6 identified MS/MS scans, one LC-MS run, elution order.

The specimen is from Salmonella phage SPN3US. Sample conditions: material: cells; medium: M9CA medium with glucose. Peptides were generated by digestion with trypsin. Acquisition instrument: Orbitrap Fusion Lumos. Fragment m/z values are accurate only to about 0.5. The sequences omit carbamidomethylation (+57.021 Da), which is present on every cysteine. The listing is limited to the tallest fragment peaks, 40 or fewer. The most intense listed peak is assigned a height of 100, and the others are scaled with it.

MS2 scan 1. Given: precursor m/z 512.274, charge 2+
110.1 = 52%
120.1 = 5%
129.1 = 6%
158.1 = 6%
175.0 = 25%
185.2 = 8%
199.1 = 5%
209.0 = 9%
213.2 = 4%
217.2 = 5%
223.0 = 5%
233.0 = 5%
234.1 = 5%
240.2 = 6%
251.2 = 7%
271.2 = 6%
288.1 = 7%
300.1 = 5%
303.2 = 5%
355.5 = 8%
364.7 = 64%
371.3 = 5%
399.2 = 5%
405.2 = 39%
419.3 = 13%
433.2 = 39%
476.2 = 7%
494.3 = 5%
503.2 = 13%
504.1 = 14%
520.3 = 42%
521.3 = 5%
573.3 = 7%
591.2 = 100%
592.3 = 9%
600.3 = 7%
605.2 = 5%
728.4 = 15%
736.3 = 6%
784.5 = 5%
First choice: (-17.03)-QALHATMLR - confident, 99%
Assigned peaks:
175.0,y(1)
288.1,y(2)
419.3,y(3)
520.3,y(4)
591.2,y(5)
728.4,y(6)
364.7,y(6)^2+
433.2,b(4)
504.1,b(5)
605.2,b(6)
736.3,b(7)
158.1,y(1)-NH3
573.3,y(5)-H2O
476.2,a(5)
110.1,imm. H
521.3,y(4) 13C
592.3,y(5) 13C

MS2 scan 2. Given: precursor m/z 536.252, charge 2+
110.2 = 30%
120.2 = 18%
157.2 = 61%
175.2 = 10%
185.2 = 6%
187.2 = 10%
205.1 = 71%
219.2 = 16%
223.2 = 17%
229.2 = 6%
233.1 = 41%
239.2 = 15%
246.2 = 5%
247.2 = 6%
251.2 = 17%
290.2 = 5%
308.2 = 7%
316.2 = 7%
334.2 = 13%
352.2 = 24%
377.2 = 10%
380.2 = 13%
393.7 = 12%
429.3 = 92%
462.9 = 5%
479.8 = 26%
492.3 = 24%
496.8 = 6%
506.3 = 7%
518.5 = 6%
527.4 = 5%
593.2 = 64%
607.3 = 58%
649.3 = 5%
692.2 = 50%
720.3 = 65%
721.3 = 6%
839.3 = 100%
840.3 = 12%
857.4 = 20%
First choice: TMFVSEMAR - confident, 99%
Assigned peaks:
175.2,y(1)
246.2,y(2)
377.2,y(3)
506.3,y(4)
593.2,y(5)
692.2,y(6)
839.3,y(7)
233.1,b(2)
380.2,b(3)
157.2,y(1)-H2O
229.2,y(2)-NH3
205.1,a(2)
352.2,a(3)
527.4,prec-H2O^2+
120.2,imm. F
840.3,y(7) 13C

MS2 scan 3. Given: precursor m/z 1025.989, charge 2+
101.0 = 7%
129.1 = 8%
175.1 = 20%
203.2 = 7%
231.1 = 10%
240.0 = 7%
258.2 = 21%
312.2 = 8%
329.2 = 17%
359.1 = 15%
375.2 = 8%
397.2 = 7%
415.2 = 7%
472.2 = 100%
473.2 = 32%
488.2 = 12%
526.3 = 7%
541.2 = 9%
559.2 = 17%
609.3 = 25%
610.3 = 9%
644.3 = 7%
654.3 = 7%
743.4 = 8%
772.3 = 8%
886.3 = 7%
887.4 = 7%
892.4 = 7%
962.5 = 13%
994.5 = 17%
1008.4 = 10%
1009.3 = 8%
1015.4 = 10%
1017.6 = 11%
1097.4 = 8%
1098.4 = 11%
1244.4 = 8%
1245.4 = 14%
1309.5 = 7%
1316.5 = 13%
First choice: TEQEALAFM(+15.99)QNYHPSLR - confident, 99%
Assigned peaks:
175.1,y(1)
375.2,y(3)
472.2,y(4)
609.3,y(5)
772.3,y(6)
886.3,y(7)
231.1,b(2)
359.1,b(3)
488.2,b(4)
559.2,b(5)
743.4,b(7)
541.2,b(5)-H2O
654.3,b(6)-H2O
203.2,a(2)
644.3,a(6)
473.2,y(4) 13C
610.3,y(5) 13C

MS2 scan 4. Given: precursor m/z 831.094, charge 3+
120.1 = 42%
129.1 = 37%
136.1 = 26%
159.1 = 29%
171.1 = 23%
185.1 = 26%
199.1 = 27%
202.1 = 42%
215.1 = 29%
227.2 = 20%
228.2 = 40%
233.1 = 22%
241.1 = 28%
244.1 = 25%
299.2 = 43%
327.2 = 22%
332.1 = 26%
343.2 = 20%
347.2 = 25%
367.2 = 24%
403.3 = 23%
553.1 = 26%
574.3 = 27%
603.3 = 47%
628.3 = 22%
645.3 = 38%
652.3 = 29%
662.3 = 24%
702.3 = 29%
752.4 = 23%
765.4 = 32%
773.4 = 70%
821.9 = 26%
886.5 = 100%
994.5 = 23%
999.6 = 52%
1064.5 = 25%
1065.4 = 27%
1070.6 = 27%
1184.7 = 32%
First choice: GLGVPGGASGEETLLTTWLVADGYK - fairly confident, 90%
Assigned peaks:
367.2,y(3)
553.1,y(5)
652.3,y(6)
765.4,y(7)
171.1,b(2)
228.2,b(3)
327.2,b(4)
129.1,y(1)-H2O
299.2,a(4)
136.1,imm. Y
159.1,imm. W

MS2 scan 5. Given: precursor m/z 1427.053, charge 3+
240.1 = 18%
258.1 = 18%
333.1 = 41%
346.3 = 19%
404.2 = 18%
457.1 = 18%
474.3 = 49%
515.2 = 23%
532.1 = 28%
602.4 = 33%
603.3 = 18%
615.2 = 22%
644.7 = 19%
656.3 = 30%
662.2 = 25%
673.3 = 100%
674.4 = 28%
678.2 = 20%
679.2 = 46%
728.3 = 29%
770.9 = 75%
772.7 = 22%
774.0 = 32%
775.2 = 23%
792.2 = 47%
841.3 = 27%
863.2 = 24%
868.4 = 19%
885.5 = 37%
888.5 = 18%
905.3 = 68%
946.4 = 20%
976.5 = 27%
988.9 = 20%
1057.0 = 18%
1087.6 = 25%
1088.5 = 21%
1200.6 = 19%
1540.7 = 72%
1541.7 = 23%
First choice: CGDAQM(+15.99)LLAEEQTQLAHLNNTAVTIPAATLSDLVAQQAQK - fairly confident, 90%
Assigned peaks:
346.3,y(3)
474.3,y(4)
602.4,y(5)
673.3,y(6)
885.5,y(8)
1087.6,y(10)
1200.6,y(11)
1540.7,y(15)
770.9,y(15)^2+
333.1,b(3)
404.2,b(4)
532.1,b(5)
679.2,b(6)
792.2,b(7)
905.3,b(8)
976.5,b(9)
258.1,y(2)-NH3
457.1,y(4)-NH3
656.3,y(6)-NH3
868.4,y(8)-NH3
515.2,b(5)-NH3
662.2,b(6)-NH3
888.5,b(8)-NH3 or b(16)^2+
674.4,y(6) 13C
1088.5,y(10) 13C
1541.7,y(15) 13C

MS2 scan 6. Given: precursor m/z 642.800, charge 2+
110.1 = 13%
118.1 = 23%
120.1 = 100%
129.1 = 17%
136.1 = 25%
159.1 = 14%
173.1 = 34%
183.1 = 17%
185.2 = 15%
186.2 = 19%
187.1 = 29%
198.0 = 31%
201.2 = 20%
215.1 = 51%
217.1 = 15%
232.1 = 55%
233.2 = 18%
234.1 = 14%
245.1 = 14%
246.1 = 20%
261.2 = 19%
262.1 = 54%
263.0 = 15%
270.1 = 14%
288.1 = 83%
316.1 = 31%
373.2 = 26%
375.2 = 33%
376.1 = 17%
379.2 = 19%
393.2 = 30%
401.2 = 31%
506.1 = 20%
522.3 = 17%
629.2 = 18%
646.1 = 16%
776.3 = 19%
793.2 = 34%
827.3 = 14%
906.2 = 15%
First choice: DGDIMNFLFNV - confident, 99%
Assigned peaks:
118.1,y(1)
232.1,y(2)
379.2,y(3)
173.1,b(2)
288.1,b(3)
401.2,b(4)
646.1,b(6)
793.2,b(7)
215.1,y(2)-NH3
270.1,b(3)-H2O
629.2,b(6)-NH3
776.3,b(7)-NH3
373.2,a(4)
120.1,imm. F